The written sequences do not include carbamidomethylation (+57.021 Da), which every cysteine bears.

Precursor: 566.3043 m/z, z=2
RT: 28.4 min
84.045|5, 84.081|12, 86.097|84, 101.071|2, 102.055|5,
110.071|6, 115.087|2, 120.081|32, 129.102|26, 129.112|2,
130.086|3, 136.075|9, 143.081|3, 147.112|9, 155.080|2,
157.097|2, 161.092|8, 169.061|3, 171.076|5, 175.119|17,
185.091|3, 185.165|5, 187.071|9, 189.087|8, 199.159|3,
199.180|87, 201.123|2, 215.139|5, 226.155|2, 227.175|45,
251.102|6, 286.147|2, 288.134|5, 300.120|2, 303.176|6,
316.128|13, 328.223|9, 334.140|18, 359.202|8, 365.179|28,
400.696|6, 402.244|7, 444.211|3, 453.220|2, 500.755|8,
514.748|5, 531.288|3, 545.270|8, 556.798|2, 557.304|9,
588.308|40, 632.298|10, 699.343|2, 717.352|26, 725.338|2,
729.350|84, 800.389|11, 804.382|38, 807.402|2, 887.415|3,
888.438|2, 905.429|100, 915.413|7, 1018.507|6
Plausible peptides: {"LLTSEGEVQR": "99%"}
Mods: none; Mass error: +0.8 ppm; Bond coverage: 9 of 9
Peak assignments: imm E-H2O at 84.05, imm L/I at 86.10, imm Q at 101.07, imm E at 102.06, imm R at 129.11, internal TS-CO at 161.09, internal TS-H2O at 171.08, y1 at 175.12, internal TS at 189.09, a2 at 199.18, internal LT at 215.14, b2 at 227.18, y2-NH3 at 286.15, y2 at 303.18, b3 at 328.22, y3 at 402.24, y8-H2O²⁺ at 444.21, y8²⁺ at 453.22, y9-H2O²⁺ at 500.76, y4 at 531.29, precursor-H2O²⁺ at 557.30, y5 at 588.31, y6-H2O at 699.34, y6 at 717.35, y7 at 804.38, y8-H2O at 887.42, y8 at 905.43, y9 at 1018.51
Apparently also in the isolation window: EGFAPSGEPSR [z=2] - b2 at 187.07, b3 at 334.14, y3 at 359.20, y5 at 545.27, y6 at 632.30, y7 at 729.35, y8 at 800.39

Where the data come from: Origin (species): Nasonia vitripennis. The protein sample was treated with trypsin for digestion. For these measurements the instrument was Q Exactive HF.